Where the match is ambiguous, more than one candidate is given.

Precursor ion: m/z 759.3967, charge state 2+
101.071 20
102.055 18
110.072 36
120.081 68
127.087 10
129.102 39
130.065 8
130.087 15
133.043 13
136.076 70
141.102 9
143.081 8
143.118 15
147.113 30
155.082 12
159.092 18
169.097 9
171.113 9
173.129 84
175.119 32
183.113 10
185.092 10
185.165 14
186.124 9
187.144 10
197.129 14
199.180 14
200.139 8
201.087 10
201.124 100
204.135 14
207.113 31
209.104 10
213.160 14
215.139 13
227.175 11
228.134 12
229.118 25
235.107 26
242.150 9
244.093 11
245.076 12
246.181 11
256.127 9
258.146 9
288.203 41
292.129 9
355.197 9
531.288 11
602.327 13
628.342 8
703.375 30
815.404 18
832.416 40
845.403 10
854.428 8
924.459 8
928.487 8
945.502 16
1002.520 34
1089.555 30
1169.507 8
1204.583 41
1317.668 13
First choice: SLLDSGLETAQDLR, probability 99%
Mods: none
Formula: C63H108N18O25
Calculated mass: 1516.7733 Da
Error: +3.7 ppm
Intensity explained: 48%
Protein match: Kinesin-like protein KIF14 (Kif14, L0N7N1)
Protein positions: 1458-1471
Protein's organism: Mus musculus
Residues whose order the peaks leave open: S1-L2, Q11-D12
Identified fragments:
101.071 20 imm. Q
102.055 18 imm. E
110.072 36 ?
120.081 68 ?
127.087 10 ?
129.102 39 ?
130.065 8 ?
130.087 15 ?
133.043 13 ?
136.076 70 ?
141.102 9 ?
143.081 8 ?
143.118 15 internal GL-CO
147.113 30 ?
155.082 12 ?
159.092 18 ?
169.097 9 ?
171.113 9 internal GL
173.129 84 a2
175.119 32 y1
183.113 10 b2-H2O
185.092 10 ?
185.165 14 ?
186.124 9 ?
187.144 10 ?
197.129 14 ?
199.180 14 internal LL-CO
200.139 8 ?
201.087 10 ?
201.124 100 b2
204.135 14 ?
207.113 31 ?
209.104 10 ?
213.160 14 ?
215.139 13 ?
227.175 11 internal LL
228.134 12 ?
229.118 25 internal LD
235.107 26 ?
242.150 9 ?
244.093 11 internal QD
245.076 12 ?
246.181 11 ?
256.127 9 ?
258.146 9 internal SGL
288.203 41 y2
292.129 9 ?
355.197 9 ?
531.288 11 y4
602.327 13 y5
628.342 8 ?
703.375 30 y6
815.404 18 ?
832.416 40 y7
845.403 10 ?
854.428 8 ?
924.459 8 ?
928.487 8 ?
945.502 16 y8
1002.520 34 y9
1089.555 30 y10
1169.507 8 ?
1204.583 41 y11
1317.668 13 y12

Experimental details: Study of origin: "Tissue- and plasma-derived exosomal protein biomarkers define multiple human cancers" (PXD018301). Organisms in this study: Homo sapiens and Mus musculus. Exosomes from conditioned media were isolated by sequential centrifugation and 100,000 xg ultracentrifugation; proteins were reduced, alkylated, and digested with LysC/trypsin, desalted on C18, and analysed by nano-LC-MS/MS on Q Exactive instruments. Experimental condition: strain: 4T1 (breast cancer cell line); material: exosomes from cell culture supernatant; extract: sequential ultracentrifugation, tryptic digest. Digestion protease: trypsin. Fragmentation was carried out by HCD.